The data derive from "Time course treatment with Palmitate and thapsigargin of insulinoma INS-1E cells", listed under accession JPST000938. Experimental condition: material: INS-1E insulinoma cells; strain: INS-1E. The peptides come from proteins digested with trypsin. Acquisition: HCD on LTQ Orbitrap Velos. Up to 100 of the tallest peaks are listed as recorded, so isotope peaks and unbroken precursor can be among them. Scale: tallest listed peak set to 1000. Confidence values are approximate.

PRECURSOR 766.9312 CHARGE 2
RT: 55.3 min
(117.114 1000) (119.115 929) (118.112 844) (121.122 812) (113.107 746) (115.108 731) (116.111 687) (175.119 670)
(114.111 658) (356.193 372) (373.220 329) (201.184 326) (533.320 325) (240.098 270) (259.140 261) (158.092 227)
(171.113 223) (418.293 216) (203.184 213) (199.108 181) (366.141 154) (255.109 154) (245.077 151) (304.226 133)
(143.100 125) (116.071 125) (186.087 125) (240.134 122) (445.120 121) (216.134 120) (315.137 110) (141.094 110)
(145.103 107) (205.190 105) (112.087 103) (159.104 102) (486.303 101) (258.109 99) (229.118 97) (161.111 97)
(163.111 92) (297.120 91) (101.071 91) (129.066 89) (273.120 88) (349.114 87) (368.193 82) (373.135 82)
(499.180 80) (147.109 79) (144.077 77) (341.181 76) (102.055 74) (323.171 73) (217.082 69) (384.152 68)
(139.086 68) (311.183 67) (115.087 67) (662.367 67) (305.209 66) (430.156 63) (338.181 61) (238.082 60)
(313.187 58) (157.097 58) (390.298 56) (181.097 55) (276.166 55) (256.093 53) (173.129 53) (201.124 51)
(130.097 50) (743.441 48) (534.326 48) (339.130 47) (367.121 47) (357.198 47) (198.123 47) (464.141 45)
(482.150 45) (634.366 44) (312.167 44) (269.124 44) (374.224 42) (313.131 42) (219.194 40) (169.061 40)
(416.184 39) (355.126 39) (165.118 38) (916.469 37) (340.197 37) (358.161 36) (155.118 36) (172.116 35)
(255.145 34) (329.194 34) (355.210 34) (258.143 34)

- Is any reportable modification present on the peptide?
  Yes, the peptide carries an iTRAQ 8-plex tag on the N-terminus.

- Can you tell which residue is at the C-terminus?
  Arginine, symbol R.

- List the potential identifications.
  (itraq8)-LDEQGSIIPTR - almost certain, 99%

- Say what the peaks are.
  - y1 +R, 175.12
- y2 +T, 276.17
- y3 +P, 373.22
- y4 +I, 486.30
- y7 +GSI, 743.44
- b1 +(itraq8)-L, 418.29
- b2 +D, 533.32
- b3 +E, 662.37
- y1-17, 158.09
- y2-17, 259.14
- y3-18, 355.21
- y3-17, 356.19
- b6-18, 916.47
- a1, 390.30
- a3, 634.37
- internal GSI-18, 240.13
- internal QGS-18, 255.11
- internal GSI, 258.14
- internal QGS, 273.12
- internal DEQ-18, 355.13
- internal DEQ, 373.14
- internal DEQG, 430.16
- immonium Q, 101.07
- immonium E, 102.06
- immonium R-17, 112.09
- intact tag, 305.21
- tag reporter, 113.11
- tag reporter, 114.11
- tag reporter, 115.11
- tag reporter, 116.11
- tag reporter, 117.11
- tag reporter, 118.11
- tag reporter, 119.12
- tag reporter, 121.12
- y3-17 M+1, 357.20
- y3 M+1, 374.22
- b2 M+1, 534.33

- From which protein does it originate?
  Anaphase-promoting complex subunit 4 (Anapc4, A0ABK0LM14, Rattus norvegicus), residues 707 to 717.

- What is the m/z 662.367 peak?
  m/z 662.367 = b3; the first 3 residues (LDE), charge 1+.